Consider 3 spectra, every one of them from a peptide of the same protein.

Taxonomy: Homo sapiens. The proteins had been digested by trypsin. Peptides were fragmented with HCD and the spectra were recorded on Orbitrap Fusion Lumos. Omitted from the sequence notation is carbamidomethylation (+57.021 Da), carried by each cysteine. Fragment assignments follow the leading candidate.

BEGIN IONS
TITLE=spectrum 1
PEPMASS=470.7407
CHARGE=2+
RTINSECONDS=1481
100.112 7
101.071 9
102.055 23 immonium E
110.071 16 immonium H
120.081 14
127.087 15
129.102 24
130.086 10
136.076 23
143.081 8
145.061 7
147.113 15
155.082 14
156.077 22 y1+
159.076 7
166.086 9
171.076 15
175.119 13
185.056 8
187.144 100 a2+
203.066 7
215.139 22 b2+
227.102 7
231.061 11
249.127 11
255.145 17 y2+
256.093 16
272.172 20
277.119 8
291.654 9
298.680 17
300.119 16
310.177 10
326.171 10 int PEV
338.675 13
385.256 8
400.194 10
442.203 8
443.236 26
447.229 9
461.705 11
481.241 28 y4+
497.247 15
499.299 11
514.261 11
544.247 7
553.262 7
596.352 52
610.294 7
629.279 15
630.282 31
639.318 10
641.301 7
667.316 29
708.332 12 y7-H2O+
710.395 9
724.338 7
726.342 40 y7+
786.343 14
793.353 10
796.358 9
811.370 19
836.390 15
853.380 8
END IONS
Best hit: TLSGTPEVH - 99%

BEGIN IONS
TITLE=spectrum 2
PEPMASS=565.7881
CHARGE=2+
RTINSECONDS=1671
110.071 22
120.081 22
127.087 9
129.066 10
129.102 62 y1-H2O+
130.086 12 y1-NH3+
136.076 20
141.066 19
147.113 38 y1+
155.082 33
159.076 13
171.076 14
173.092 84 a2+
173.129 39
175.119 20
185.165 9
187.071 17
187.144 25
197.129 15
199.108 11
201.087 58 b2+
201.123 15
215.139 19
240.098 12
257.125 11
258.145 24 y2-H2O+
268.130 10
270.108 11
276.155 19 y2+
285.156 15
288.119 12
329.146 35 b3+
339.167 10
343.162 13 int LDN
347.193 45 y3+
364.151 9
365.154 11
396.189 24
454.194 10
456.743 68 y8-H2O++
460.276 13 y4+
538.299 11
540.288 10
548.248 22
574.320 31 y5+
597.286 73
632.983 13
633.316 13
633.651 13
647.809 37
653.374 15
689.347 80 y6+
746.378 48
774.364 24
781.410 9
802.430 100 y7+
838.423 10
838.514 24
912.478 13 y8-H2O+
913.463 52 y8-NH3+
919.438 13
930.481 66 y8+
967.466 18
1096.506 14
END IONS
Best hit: AEQLDNIAEK - 99%

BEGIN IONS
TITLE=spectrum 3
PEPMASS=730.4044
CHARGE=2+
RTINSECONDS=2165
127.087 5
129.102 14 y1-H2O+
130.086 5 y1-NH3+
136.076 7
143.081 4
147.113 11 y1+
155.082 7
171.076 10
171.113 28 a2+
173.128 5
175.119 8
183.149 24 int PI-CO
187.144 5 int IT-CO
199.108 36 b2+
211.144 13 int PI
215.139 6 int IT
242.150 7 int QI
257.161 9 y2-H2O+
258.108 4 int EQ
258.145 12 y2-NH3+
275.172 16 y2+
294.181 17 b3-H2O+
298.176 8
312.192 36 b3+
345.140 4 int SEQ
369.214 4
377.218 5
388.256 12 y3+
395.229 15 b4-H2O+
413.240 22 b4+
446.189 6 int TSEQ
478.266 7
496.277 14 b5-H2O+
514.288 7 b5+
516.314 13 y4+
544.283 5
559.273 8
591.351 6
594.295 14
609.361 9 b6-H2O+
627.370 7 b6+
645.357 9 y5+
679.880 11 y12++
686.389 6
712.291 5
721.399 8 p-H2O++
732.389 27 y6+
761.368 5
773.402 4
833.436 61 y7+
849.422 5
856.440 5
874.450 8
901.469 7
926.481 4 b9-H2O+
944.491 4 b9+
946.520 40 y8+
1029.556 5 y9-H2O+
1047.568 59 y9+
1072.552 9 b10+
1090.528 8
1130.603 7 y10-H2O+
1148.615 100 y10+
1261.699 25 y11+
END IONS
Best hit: TPITTLTSEQIQK - 99%

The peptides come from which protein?
Collagen alpha-3(VI) chain (COL6A3, P12111).